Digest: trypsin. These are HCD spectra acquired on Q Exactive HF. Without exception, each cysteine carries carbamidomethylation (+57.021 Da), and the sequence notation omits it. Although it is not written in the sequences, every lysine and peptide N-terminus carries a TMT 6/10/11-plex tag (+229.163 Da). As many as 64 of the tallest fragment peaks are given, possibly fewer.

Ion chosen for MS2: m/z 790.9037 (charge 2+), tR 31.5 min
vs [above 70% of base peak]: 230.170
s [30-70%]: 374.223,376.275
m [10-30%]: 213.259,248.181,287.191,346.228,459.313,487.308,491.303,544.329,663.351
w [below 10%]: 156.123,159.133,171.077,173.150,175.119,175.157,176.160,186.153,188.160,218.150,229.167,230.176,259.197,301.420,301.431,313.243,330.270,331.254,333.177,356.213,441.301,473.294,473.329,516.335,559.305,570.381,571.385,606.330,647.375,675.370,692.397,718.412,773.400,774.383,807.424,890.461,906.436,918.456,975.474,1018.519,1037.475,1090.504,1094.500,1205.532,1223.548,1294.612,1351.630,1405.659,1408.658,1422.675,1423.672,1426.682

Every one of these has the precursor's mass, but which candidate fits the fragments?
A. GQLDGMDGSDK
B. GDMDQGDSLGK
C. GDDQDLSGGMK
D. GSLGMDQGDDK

The answer is D. The counts of b and y ions that match are 6 for A, 4 for B, 4 for C and 17 for D.

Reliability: high
Fragment ions: 376.275 is y1, 491.303 is y2, 606.330 is y3, 663.351 is y4, 906.436 is y6, 1037.475 is y7, 1094.500 is y8, 1294.612 is y10, 287.191 is b1, 374.223 is b2, 487.308 is b3, 544.329 is b4, 675.370 is b5, 918.456 is b7, 975.474 is b8, 1090.504 is b9, 1205.532 is b10, 473.294 is y2-H2O, 773.400 is y5-H2O, 774.383 is y5-NH3, 356.213 is b2-H2O, 259.197 is a1, 346.228 is a2, 459.313 is a3, 516.335 is a4, 647.375 is a5, 890.461 is a7, 230.170 is intact tag